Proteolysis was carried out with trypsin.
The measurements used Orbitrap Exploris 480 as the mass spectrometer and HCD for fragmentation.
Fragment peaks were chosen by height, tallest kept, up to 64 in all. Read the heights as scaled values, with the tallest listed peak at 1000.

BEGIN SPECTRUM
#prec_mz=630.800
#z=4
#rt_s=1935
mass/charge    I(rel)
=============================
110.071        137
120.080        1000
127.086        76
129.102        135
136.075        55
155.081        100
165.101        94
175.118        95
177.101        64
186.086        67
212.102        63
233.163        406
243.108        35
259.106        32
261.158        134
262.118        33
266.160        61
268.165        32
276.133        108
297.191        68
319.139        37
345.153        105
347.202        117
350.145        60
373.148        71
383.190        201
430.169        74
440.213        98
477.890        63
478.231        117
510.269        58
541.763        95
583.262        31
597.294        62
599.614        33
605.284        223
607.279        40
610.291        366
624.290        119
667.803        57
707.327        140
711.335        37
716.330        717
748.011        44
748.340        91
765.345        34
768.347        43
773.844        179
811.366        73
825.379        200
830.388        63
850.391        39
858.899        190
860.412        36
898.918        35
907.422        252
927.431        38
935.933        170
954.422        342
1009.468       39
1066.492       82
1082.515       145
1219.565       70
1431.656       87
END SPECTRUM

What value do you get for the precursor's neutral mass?
With 1.00728 as the proton mass, (m/z − 1.00728) × 4 = 2519.171 Da.

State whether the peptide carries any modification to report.
No.

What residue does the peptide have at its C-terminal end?
R, that is, arginine.

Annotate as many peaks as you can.
F immonium at 120.080, y(13) 2+ at 716.330, a(2) at 233.163, y(11) 2+ at 610.291, y(9) at 954.422, y(17) 2+ at 907.422, y(17) 3+ at 605.284, internal-PGLD at 383.190, y(8) at 825.379, y(16) 2+ at 858.899, y(14) 2+ at 773.844, y(18) 2+ at 935.933, y(10) at 1082.515, y(13)-H2O 2+ at 707.327, H immonium at 110.071, b(2) at 261.158, y(18) 3+ at 624.290, y(3) at 347.202, internal-FQ at 276.133, internal-GP at 155.081, y(10) 2+ at 541.763, y(1) at 175.118, y(3)-H2O 2+ at 165.101, y(13) at 1431.656, y(21) 2+ at 1066.492, internal-GP-CO at 127.086, y(11) at 1219.565, internal-QG at 186.086, y(15) 2+ at 830.388, internal-GPG at 212.102, y(13) 3+ at 477.890, y(5) at 597.294, internal-HK at 266.160, internal-PDH at 350.145, y(4) at 510.269, y(12) 2+ at 667.803, Y immonium at 136.075, internal-PDHKE at 607.279, y(16)-NH3 2+ at 850.391, y(19) 2+ at 1009.468, internal-GGFG at 319.139, y(6) at 711.335, internal-QGG at 243.108, y(17)-NH3 2+ at 898.918, internal-GGF at 262.118, internal-PGL at 268.165

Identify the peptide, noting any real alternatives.
IFQGGFGPGLDPDHKEGGNSYATR (confidence 99%)